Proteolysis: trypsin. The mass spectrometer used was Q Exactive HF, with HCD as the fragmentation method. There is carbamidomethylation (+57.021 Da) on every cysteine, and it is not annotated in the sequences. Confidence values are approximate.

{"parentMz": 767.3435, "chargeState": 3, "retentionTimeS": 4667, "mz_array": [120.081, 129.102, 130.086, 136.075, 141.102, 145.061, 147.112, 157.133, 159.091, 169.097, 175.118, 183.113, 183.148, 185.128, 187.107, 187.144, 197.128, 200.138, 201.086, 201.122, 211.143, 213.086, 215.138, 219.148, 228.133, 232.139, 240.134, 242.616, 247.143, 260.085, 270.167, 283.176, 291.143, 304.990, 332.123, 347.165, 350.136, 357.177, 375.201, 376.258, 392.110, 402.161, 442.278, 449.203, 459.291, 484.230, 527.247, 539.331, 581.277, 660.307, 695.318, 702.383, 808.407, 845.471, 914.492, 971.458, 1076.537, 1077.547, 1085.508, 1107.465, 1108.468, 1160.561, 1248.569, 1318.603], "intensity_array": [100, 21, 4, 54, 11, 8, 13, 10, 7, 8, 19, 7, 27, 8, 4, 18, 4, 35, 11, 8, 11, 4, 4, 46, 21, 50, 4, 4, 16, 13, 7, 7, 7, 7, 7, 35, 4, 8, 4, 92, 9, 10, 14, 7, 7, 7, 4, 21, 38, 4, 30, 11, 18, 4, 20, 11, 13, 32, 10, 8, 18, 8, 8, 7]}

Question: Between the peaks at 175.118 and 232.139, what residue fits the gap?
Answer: Observed difference: 57.021. Matching residue: glycine (G). Residue mass: 57.021.

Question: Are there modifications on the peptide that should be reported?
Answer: Yes; oxidation on M6 and deamidation on N17.

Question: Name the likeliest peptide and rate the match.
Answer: VFSDVM[+15.9949]EDLYNYINPHN[+0.9840]GR
Confidence: 99%

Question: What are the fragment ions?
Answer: imm. F = 120.081, imm. Y = 136.075, y2 = 232.139, a2 = 219.148, y5 = 581.277, int. IN-CO = 200.138, y3 = 347.165, int. IN = 228.133, y1 = 175.118, y7 = 808.407, b2 = 247.143, y8 = 971.458, y9 = 1085.508, int. M[+15.9949]ED = 392.110, y10 = 1248.569, b4 = 449.203, y4 = 484.230, y5(2+) = 291.143, int. FSD-H2O = 332.123, int. FSD = 350.136, y4(2+) = 242.616

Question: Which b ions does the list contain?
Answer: b2 and b4.